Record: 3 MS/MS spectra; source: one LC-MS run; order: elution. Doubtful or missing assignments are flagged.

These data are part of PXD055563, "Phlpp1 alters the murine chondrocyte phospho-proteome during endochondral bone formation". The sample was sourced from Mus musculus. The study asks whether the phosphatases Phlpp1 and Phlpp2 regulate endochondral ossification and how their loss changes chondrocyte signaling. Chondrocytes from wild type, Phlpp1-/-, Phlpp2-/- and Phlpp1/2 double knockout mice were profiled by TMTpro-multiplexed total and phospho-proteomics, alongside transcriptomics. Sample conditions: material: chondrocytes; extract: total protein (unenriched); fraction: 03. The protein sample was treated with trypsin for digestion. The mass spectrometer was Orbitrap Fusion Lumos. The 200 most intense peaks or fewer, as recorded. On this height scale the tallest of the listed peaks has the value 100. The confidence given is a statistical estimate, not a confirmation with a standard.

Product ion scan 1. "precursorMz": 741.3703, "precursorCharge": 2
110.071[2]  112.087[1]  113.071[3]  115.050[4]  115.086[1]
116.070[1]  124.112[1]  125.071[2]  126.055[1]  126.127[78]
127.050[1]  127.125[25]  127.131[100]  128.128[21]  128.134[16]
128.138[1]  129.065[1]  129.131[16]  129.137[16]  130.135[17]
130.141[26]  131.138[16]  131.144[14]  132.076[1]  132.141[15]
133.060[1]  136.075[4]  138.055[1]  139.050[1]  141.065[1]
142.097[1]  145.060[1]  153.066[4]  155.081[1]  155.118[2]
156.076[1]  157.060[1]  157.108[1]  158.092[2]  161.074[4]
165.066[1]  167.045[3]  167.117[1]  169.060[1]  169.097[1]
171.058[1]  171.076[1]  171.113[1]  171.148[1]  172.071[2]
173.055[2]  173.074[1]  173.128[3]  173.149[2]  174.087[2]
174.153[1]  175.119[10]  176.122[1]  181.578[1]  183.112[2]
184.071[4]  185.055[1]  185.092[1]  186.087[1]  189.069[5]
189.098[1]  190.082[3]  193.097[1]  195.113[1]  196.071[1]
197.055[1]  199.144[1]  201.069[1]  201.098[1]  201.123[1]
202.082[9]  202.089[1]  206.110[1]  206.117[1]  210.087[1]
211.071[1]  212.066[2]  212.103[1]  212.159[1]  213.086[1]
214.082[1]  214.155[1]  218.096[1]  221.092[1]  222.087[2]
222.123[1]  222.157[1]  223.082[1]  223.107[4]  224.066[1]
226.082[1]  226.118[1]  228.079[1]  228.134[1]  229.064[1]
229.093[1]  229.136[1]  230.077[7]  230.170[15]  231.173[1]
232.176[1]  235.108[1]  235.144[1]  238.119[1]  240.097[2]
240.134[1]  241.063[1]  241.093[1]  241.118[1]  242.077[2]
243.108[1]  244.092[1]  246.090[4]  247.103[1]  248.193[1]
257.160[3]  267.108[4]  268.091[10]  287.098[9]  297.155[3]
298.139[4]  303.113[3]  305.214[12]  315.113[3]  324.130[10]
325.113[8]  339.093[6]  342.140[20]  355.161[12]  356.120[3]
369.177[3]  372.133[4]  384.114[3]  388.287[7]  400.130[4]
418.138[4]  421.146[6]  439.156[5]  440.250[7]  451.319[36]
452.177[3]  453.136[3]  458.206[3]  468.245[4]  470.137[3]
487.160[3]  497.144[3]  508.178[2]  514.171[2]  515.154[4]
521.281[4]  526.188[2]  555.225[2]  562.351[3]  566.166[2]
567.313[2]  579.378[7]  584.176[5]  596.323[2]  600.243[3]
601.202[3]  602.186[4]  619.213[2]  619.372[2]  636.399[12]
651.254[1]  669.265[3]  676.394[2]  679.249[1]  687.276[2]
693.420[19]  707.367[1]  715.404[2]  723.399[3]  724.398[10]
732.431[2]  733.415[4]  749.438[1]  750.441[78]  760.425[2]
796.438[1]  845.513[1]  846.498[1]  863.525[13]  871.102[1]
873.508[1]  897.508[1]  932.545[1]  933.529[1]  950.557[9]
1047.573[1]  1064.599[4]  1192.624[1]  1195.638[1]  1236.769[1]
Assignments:
| m/z | ion |
|---|---|
| 451.319 | y1 |
| 579.378 | y2 |
| 636.399 | y3 |
| 693.420 | y4 |
| 750.441 | y5 |
| 863.525 | y6 |
| 950.557 | y7 |
| 1064.599 | y8 |
| 1195.638 | y9 |
| 115.050 | b2 |
| 230.077 | b3 |
| 287.098 | b4 |
| 418.138 | b5 |
| 619.213 | b7 |
| 562.351 | y2-NH3 |
| 619.372 | y3-NH3 |
| 676.394 | y4-NH3 |
| 733.415 | y5-NH3 |
| 846.498 | y6-NH3 |
| 932.545 | y7-H2O |
| 933.529 | y7-NH3 |
| 1047.573 | y8-NH3 |
| 212.066 | b3-H2O |
| 400.130 | b5-H2O |
| 514.171 | b6-H2O |
| 515.154 | b6-NH3 |
| 601.202 | b7-H2O |
| 602.186 | b7-NH3 |
| 202.082 | a3 |
| 145.060 | internal GD-CO |
| 158.092 | internal GQ-CO |
| 161.074 | internal GM-CO |
| 171.113 | internal IG |
| 172.071 | internal GGG |
| 173.055 | internal GD |
| 173.128 | internal SI-CO |
| 183.112 | internal SI-H2O |
| 186.087 | internal GQ |
| 189.069 | internal GM |
| 201.123 | internal SI |
| 218.096 | internal MN-CO |
| 228.134 | internal IGG |
| 243.108 | internal GGQ |
| 246.090 | internal MN |
| 303.113 | internal GMN |
| 305.214 | whole tag |
| 126.127 | tag reporter |
| 127.125 | tag reporter |
| 127.131 | tag reporter |
| 128.128 | tag reporter |
| 128.134 | tag reporter |
| 128.138 | tag reporter |
| 129.131 | tag reporter |
| 129.137 | tag reporter |
| 130.135 | tag reporter |
| 130.141 | tag reporter |
| 131.138 | tag reporter |
| 131.144 | tag reporter |
| 132.141 | tag reporter |
| 173.074 | internal GGG iso1 |
Peptide: GGDGMNSIGGGQK(tmtpro) (near certain)
Bond coverage: 11 of 12 | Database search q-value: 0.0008 | Protein's organism: Mus musculus

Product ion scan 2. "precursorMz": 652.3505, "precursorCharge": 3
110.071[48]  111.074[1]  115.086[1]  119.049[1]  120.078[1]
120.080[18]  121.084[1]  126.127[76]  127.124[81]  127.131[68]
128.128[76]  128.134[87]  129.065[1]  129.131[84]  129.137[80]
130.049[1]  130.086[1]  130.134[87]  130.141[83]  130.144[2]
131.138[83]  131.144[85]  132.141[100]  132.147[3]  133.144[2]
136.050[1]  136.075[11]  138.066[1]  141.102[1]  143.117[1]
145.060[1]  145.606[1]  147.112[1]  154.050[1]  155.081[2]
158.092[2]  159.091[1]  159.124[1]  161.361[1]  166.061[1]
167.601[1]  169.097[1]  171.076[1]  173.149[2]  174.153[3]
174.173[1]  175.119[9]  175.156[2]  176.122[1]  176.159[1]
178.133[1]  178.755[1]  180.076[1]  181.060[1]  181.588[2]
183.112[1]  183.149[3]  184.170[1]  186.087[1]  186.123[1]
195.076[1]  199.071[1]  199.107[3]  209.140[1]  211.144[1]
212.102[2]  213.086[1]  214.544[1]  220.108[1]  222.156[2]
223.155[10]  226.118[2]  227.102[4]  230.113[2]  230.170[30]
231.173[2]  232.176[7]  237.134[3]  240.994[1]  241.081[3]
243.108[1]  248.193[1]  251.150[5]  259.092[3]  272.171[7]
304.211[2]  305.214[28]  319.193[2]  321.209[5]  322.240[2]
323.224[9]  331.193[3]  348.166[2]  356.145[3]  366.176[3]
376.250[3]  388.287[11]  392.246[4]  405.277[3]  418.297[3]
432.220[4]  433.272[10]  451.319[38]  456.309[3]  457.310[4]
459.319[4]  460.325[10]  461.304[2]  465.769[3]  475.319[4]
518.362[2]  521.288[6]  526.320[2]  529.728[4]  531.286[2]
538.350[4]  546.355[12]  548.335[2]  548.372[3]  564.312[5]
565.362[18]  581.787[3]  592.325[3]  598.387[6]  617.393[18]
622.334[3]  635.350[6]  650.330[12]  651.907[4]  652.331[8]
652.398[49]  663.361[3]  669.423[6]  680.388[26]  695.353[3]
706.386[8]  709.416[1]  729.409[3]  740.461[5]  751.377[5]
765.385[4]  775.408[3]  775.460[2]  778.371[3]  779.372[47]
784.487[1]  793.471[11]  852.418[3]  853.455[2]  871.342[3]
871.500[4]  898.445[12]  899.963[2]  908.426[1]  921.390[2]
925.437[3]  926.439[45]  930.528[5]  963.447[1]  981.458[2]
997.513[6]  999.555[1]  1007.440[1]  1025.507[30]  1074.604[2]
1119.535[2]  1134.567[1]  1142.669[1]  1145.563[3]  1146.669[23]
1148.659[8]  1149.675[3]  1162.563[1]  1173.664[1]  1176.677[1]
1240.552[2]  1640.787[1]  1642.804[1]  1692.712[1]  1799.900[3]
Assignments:
| m/z | ion |
|---|---|
| 451.319 | y1 |
| 565.362 | y2 |
| 680.388 | y3 |
| 793.471 | y4 |
| 930.528 | y5 |
| 465.769 | y5++ |
| 1176.677 | y7 |
| 392.246 | b1 |
| 521.288 | b2 |
| 650.330 | b3 |
| 779.372 | b4 |
| 926.439 | b5 |
| 1025.507 | b6 |
| 1162.563 | b7 |
| 581.787 | b7++ |
| 548.335 | y2-NH3 |
| 663.361 | y3-NH3 |
| 775.460 | y4-H2O |
| 908.426 | b5-H2O |
| 622.334 | a3 |
| 751.377 | a4 |
| 898.445 | a5 |
| 997.513 | a6 |
| 1134.567 | a7 |
| 209.140 | internal VH-CO |
| 223.155 | internal HI-CO |
| 237.134 | internal VH |
| 241.081 | internal EE-H2O |
| 251.150 | internal HI |
| 259.092 | internal EE |
| 366.176 | internal HIN(deam) |
| 110.071 | imm. H |
| 120.080 | imm. F |
| 305.214 | whole tag |
| 126.127 | tag reporter |
| 127.124 | tag reporter |
| 127.131 | tag reporter |
| 128.128 | tag reporter |
| 128.134 | tag reporter |
| 129.131 | tag reporter |
| 129.137 | tag reporter |
| 130.134 | tag reporter |
| 130.141 | tag reporter |
| 130.144 | tag reporter |
| 131.138 | tag reporter |
| 131.144 | tag reporter |
| 132.141 | tag reporter |
| 132.147 | tag reporter |
| 133.144 | tag reporter |
| 111.074 | imm. H iso1 |
| 121.084 | imm. F iso1 |
Peptide: (tmtpro)-SEEEFVHIN(deam)NK(tmtpro) (near certain)
Bond coverage: 10 of 10 | Protein's organism: Mus musculus

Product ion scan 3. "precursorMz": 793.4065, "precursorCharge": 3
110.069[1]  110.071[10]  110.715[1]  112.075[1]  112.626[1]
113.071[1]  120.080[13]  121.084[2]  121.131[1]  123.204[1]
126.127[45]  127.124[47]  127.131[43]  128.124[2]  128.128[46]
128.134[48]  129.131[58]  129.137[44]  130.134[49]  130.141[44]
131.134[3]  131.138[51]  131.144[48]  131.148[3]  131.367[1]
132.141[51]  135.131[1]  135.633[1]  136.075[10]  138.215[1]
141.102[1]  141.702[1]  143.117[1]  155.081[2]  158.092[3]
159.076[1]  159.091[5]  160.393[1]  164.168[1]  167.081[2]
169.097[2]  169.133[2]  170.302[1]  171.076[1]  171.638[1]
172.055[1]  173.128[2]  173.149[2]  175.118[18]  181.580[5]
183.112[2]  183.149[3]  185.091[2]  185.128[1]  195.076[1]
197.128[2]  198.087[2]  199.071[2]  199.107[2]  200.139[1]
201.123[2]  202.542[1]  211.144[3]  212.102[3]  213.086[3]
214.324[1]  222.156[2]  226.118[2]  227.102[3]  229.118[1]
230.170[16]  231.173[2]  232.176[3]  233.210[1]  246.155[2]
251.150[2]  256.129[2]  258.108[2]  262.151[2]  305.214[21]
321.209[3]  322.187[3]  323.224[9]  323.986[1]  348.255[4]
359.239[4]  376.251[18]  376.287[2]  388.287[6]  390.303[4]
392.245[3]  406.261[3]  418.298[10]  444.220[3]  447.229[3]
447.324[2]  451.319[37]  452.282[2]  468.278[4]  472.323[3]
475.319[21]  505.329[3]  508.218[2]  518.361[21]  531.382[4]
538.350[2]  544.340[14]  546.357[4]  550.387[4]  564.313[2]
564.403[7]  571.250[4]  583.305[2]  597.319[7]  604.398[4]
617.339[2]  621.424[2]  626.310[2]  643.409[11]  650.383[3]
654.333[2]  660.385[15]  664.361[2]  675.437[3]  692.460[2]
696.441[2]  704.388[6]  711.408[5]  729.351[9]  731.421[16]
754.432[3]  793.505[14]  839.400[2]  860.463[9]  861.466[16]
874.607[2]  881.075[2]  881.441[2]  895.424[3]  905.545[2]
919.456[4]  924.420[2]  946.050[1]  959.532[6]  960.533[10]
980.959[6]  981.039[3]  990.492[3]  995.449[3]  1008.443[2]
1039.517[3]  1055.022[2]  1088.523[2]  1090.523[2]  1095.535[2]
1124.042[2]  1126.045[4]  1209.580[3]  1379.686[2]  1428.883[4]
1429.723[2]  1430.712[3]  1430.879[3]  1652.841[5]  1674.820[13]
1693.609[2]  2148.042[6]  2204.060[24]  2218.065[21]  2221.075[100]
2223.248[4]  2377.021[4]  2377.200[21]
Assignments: none
Peptide: no peptide assigned